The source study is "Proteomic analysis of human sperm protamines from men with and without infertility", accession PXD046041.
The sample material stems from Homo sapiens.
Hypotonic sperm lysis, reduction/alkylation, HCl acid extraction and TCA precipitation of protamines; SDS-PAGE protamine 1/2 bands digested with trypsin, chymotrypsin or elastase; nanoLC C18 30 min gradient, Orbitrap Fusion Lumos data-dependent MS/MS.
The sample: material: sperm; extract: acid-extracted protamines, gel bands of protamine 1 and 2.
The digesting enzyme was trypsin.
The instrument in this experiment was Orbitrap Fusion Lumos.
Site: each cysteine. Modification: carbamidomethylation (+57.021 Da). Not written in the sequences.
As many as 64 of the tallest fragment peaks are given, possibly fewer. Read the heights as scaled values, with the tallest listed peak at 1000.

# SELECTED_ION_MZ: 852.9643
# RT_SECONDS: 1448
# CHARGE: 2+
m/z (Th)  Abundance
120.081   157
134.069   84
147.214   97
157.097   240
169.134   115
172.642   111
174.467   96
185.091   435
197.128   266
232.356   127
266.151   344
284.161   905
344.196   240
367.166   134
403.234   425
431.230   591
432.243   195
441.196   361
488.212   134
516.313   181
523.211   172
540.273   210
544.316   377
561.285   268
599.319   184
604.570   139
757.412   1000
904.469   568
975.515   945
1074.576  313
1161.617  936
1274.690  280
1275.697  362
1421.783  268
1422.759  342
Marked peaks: 432.243 (y4) | 561.285 (y5) | 757.412 (y7) | 904.469 (y8) | 975.515 (y9) | 1074.576 (y10) | 1161.617 (y11) | 1274.690 (y12) | 1421.783 (y13) | 185.091 (b2) | 284.161 (b3) | 431.230 (b4) | 544.316 (b5) | 266.151 (b3-H2O) | 157.097 (a2) | 403.234 (a4) | 169.134 (internal PV-CO) | 197.128 (internal PV) | 344.196 (internal PVF) | 441.196 (internal PVED) | 120.081 (immonium F) | 1275.697 (y12+i)
Candidates, best first:
#1 SPVFLSVAFPVEDVAK - 99%
Modified residues: none
Chemical formula: C81H125N17O23
Precursor mass error: +0.4 ppm
Intensity explained: 83%
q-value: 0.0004
Source protein: Isoform 3 of Calcium-binding tyrosine phosphorylation-regulated protein (CABYR, O75952-3)
Observed mass: 1703.914 Da
Stretches of unproven order: S1-P2, P10-V11, D13-K16